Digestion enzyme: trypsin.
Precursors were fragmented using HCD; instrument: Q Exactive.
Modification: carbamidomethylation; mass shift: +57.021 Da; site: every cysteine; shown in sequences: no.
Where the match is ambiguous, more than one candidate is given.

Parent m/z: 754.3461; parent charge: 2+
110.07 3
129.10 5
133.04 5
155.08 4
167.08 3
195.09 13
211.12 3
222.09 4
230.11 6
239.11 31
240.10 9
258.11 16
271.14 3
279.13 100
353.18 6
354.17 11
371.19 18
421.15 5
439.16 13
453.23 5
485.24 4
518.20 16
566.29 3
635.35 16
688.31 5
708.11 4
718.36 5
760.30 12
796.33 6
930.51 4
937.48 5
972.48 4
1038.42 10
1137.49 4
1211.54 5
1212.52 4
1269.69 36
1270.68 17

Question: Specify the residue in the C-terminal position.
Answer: It is tyrosine (Y).

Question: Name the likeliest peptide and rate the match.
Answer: QELVNQK[GG]DCPY (confident, 99%)

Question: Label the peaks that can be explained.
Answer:
y2	279.13
b3	371.19
K[GG]DC internal	518.20
b2	258.11
y3	439.16
b3-NH3	354.17
y7	1038.42
b2-H2O	240.10
y5	796.33
b3-H2O	353.18
a2	230.11
b9-H2O	1211.54
y3-H2O	421.15
immonium C(cam)	133.04
b4-NH3	453.23
b7-NH3	937.48
NQK[GG] internal	485.24
b9-NH3	1212.52
y8	1137.49
b5-H2O	566.29